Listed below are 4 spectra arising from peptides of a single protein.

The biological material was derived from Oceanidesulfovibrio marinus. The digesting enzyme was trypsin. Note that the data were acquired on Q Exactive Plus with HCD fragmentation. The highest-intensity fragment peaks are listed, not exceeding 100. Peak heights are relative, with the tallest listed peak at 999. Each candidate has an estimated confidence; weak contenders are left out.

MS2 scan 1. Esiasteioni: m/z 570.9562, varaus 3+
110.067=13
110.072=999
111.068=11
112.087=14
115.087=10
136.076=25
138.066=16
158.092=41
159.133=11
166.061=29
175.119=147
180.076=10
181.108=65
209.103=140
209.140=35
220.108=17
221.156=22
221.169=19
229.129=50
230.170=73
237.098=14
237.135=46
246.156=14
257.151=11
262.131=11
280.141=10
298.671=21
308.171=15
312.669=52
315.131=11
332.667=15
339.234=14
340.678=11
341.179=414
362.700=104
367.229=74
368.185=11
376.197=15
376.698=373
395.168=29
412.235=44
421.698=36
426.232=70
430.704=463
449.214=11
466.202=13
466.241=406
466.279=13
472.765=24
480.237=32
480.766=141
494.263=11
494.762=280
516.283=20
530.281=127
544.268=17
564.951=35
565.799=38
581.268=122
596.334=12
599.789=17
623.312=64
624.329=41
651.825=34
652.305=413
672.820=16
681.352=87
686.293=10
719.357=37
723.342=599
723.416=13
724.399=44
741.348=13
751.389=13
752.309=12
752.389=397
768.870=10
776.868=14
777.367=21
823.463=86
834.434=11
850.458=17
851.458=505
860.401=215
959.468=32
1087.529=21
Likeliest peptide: [TMT6plex]-HEQGAVHAADGYAR - near certain, 99%
Peak labels: y1 175.119; y2 246.156; y4 466.241; y5 581.268; y6 652.305; y7 723.342; y8 860.401; y8++ 430.704; y9 959.468; y9++ 480.237; y11 1087.529; y11++ 544.268; y13++ 672.820; b1 367.229; b3 624.329; b3++ 312.669; b4 681.352; b4++ 341.179; b5 752.389; b5++ 376.698; b6 851.458; b6++ 426.232; b7++ 494.762; b8++ 530.281; b9++ 565.799; b10++ 623.312; b11++ 651.825; b13++ 768.870; y1-NH3 158.092; y2-NH3 229.129; y4-NH3 449.214; y8-H2O++ 421.698; y12-NH3++ 599.789; b4-NH3++ 332.667; b5-NH3++ 368.185; b6-NH3 834.434; a1 339.234; a3 596.334; a5 724.399; a6 823.463; precursor-H2O+++ 564.951; HA-CO internal 181.108; HA internal 209.103; VH-CO internal 209.140; VH internal 237.135; HAA internal 280.141; AVH internal 308.171; EQG internal 315.131; HAAD internal 395.168; Imm-H 110.072; Imm-R-NH3 112.087; Imm-Y 136.076; cleaved tag 230.170

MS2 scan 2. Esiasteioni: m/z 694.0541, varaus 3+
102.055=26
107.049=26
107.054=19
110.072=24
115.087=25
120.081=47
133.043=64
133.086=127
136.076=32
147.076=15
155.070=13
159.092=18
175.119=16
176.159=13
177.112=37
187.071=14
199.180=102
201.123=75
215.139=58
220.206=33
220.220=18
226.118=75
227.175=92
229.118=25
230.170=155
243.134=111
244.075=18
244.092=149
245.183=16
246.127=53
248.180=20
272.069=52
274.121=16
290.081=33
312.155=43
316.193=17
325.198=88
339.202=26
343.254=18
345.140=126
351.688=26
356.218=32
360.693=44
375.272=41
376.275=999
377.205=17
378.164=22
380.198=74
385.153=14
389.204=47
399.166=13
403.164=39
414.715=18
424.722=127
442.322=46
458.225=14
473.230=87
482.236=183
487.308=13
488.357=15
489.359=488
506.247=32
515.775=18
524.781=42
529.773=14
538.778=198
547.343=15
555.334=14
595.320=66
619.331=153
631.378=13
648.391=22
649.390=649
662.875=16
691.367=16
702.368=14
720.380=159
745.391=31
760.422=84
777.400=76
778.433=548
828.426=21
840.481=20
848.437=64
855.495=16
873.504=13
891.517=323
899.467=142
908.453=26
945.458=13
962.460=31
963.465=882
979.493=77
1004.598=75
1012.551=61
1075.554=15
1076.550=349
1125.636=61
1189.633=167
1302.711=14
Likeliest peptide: [TMT6plex]-M[Oxidation]ELTGADILLEC[Carbamidomethyl]LK[TMT6plex] - near certain, 99%
Peak labels: y1 376.275; y2 489.359; y2++ 245.183; y3 649.390; y3++ 325.198; y4 778.433; y5 891.517; y6 1004.598; b1 377.205; b2 506.247; b3 619.331; b4 720.380; b5 777.400; b6 848.437; b7 963.465; b8 1076.550; b9 1189.633; b10 1302.711; y3-H2O 631.378; y4-H2O 760.422; y5-H2O 873.504; b3-CH4SO 555.334; b4-H2O 702.368; b7-CH4SO 899.467; b7-H2O 945.458; b8-CH4SO 1012.551; b9-CH4SO 1125.636; AD internal 187.071; IL-CO internal 199.180; DI-CO internal 201.123; LT internal 215.139; IL internal 227.175; DI internal 229.118; EL internal 243.134; GAD internal 244.092; C[Carbamidomethyl]L-CO internal 246.127; EC[Carbamidomethyl]-H2O internal 272.069; C[Carbamidomethyl]L internal 274.121; EC[Carbamidomethyl] internal 290.081; TGAD internal 345.140; LLE internal 356.218; LEC[Carbamidomethyl]-H2O internal 385.153; LEC[Carbamidomethyl] internal 403.164; Imm-E 102.055; Imm-C(cam) 133.043; cleaved tag 230.170

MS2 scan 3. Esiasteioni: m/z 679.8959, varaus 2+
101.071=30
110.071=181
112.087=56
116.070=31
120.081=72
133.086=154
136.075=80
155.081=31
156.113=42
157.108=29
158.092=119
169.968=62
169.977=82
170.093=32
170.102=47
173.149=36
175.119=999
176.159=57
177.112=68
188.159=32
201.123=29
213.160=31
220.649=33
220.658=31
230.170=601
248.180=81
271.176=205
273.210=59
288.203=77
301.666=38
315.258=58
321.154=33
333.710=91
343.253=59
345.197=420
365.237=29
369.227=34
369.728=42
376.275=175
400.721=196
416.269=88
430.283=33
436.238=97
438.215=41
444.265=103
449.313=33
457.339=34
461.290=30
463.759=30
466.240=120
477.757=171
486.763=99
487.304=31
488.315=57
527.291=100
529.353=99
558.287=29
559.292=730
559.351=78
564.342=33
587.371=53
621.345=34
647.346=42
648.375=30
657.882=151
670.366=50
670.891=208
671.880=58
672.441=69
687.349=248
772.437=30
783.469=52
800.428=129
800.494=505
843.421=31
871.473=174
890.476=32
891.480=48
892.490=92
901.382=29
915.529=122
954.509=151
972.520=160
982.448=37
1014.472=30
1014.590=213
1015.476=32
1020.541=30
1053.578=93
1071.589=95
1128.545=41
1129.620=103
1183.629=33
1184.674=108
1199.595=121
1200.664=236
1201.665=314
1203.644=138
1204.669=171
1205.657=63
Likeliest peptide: [TMT6plex]-DVDQLATVIR - near certain, 99%
Peak labels: y1 175.119; y2 288.203; y4 488.315; y5 559.351; y6 672.441; y7 800.494; y8 915.529; y9 1014.590; b1 345.197; b2 444.265; b3 559.292; b4 687.349; b5 800.428; b6 871.473; b7 972.520; b8 1071.589; b9 1184.674; y1-H2O 157.108; y1-NH3 158.092; y2-NH3 271.176; y7-NH3 783.469; b7-H2O 954.509; b8-H2O 1053.578; a2 416.269; a5 772.437; precursor-H2O++ 670.891; TV internal 201.123; VI internal 213.160; Imm-Q 101.071; Imm-R-NH3 112.087; cleaved tag 230.170

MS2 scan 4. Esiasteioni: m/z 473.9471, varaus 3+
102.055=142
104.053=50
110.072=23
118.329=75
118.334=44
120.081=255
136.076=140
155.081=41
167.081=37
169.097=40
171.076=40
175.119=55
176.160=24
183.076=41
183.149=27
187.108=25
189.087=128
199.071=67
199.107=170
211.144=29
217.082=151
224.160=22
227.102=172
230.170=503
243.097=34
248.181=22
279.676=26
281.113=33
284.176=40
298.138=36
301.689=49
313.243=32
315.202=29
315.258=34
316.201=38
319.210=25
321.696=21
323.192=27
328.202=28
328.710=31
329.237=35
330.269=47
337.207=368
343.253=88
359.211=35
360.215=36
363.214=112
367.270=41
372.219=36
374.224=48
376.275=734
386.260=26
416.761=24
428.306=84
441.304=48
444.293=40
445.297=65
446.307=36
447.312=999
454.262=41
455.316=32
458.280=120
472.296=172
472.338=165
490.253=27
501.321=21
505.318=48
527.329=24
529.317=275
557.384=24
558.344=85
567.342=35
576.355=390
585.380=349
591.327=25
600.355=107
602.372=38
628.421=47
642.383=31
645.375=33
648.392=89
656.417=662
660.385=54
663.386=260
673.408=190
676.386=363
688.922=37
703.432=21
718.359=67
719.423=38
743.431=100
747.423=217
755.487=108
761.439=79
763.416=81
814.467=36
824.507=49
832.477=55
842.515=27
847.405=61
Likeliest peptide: [TMT6plex]-LDAFAPEAK[TMT6plex] - near certain, 99%
Peak labels: y1 376.275; y2 447.312; y2++ 224.160; y3 576.355; y4 673.408; y4++ 337.207; b1 343.253; b2 458.280; b3 529.317; b4 676.386; b5 747.423; y3-H2O 558.344; y3-H2O++ 279.676; y4-H2O++ 328.202; a1 315.258; a3 501.321; a4 648.392; a5 719.423; AP internal 169.097; PE-CO internal 199.107; PE internal 227.102; APE internal 298.138; Imm-E 102.055; Imm-F 120.081; cleaved tag 230.170

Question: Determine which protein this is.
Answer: Acetolactate synthase (ilvB, A0A6P1ZJL3).

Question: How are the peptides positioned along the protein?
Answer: MELTGADILLECLK (1-14), HEQGAVHAADGYAR (48-61), DVDQLATVIR (132-141), LDAFAPEAK (287-295).

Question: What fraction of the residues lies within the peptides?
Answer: That is 47 of 571 residues, so 8%.